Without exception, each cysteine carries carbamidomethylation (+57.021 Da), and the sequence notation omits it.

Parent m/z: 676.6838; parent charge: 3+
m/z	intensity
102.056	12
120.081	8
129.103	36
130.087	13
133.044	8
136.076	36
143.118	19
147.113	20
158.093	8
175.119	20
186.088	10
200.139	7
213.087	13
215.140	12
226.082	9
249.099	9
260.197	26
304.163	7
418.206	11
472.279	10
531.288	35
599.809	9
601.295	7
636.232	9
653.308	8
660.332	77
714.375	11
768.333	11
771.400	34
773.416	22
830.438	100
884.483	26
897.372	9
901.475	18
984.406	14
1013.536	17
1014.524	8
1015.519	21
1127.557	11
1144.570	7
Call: KANTEGLGLENAGIELNER 99%
Modified residues: none
Formula: C84H142N26O32
Monoisotopic mass: 2027.0283 Da
Error: +0.6 ppm
Explained intensity: 64%
Cleavages seen: 14 of 18
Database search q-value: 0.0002
Protein's organism: Clostridioides difficile
Observed mass: 2027.030 Da
Peaks accounted for: 102.06 immonium E; 158.09 y1-NH3; 175.12 y1; 186.09 internal-AN; 200.14 b2; 304.16 y2; 418.21 y3; 531.29 y4; 599.81 b12++; 601.30 b6; 660.33 y5; 714.38 b7; 771.40 b8; 773.42 y6; 830.44 y7; 884.48 b9; 901.48 y8; 1013.54 b10; 1014.52 prec++; 1015.52 y9; 1127.56 b11; 1144.57 y10

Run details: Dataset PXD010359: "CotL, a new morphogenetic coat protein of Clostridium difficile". Organism: Clostridioides difficile 630. Recorded for this sample: strain: 630; material: spores; extract: total spore proteins, urea 8 M. The sample was digested using trypsin. Fragmentation by HCD; spectra measured on Q Exactive HF.